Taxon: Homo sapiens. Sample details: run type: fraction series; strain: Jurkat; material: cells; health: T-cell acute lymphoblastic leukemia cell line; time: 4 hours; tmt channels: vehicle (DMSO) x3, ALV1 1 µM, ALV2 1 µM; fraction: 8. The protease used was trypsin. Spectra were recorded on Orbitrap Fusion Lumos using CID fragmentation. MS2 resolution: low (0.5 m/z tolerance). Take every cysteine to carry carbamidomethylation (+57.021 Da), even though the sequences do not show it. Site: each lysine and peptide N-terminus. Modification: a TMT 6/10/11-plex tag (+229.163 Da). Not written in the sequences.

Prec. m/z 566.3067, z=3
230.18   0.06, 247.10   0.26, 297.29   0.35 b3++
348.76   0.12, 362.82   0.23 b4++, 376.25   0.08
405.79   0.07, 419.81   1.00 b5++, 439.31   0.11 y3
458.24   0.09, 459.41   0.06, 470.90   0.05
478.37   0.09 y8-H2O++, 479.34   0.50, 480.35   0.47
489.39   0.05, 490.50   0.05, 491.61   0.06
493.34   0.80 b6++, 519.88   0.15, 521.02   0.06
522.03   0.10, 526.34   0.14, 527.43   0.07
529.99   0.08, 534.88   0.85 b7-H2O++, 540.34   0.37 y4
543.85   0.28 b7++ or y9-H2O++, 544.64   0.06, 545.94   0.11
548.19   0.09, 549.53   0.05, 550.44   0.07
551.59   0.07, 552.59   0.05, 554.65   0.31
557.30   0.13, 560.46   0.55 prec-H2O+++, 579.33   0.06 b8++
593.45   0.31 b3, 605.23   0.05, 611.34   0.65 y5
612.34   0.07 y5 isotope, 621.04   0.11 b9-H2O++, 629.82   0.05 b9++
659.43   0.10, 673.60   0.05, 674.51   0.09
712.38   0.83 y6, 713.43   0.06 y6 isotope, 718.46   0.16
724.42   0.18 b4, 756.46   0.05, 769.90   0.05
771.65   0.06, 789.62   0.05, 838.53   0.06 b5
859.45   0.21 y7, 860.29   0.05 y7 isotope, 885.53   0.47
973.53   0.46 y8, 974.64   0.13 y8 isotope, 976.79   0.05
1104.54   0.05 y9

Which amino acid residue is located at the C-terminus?
Arginine, i.e. R.

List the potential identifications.
LHLMNFTATYTR [99%]

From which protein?
5-azacytidine-induced protein 2 (AZI2, Q9H6S1), residues 273 to 284.

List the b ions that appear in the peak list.
b3, b4, b5, b6, b8 and b9.

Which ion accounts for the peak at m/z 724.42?
The peak at m/z 724.42 is b4: the first 4 residues (LHLM), charge 1+.